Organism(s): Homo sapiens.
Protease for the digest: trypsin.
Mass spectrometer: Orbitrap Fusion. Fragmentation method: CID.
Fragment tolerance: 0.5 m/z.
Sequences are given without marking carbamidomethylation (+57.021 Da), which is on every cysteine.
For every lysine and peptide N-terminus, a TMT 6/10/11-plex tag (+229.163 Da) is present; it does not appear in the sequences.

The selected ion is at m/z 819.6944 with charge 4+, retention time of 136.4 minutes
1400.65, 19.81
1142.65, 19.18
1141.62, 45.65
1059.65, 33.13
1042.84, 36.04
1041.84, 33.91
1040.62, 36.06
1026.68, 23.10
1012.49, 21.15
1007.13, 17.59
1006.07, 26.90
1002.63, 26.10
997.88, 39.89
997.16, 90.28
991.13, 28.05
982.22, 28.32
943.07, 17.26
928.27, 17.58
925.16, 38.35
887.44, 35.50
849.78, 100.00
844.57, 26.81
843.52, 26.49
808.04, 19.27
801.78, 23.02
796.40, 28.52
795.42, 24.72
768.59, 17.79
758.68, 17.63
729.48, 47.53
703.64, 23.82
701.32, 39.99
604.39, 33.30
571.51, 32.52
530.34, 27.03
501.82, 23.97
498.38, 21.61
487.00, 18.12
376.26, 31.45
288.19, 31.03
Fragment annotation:
y2 +LR: 288.19
y14^2: 801.78
y17^2 +YES: 991.13
b3 +QQK: 843.52
b4^2 +E: 487.00
b14^2: 1059.65
b18^3: 849.78
b19^3 +I: 887.44
b22^3 +ITD: 997.16
y17-18^2: 982.22
Suggested sequence: QQKEPLIYESDRDGAIEDIITDLR
Est. probability: 0.90
Molecular formula: C137[13C]8H237N35[15N]2O48
Calculated mass: 3274.7451 Da
Matched intensity: 33%
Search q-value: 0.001
Order not fixed by the main ion series: Q1-K3, P5-I7, Y8-S10, D11-G14, A15-D18, I20-D22, L23-R24